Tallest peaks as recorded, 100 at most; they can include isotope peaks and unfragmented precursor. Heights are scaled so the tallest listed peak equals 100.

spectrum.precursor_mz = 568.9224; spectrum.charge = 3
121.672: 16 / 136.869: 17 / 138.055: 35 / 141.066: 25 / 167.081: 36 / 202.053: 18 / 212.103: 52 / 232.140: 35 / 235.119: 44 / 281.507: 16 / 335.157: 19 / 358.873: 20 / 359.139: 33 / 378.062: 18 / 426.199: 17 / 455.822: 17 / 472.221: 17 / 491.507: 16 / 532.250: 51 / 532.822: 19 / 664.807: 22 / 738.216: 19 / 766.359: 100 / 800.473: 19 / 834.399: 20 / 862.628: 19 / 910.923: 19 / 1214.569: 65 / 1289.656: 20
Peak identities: 232.14 y2, 532.25 y6, 335.16 y7^2, 766.36 y8, 1214.57 y12, 664.81 y13^2, 141.07 b2-H2O, 212.10 b3-H2O, 359.14 b4-H2O, 235.12 int HP, 426.20 int NPVD
Proposed sequence: GTAM(+15.99)NPVDHPHGGGEGR
Estimated confidence: fairly high
Chemical formula: C68H105N25O25S
Matched intensity: 56%
Bonds covered: 6 of 16

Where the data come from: Enzyme used for proteolysis: trypsin. Data acquired on Q Exactive. Processing: isotope clusters collapsed and converted to charge 1; other peaks left as measured.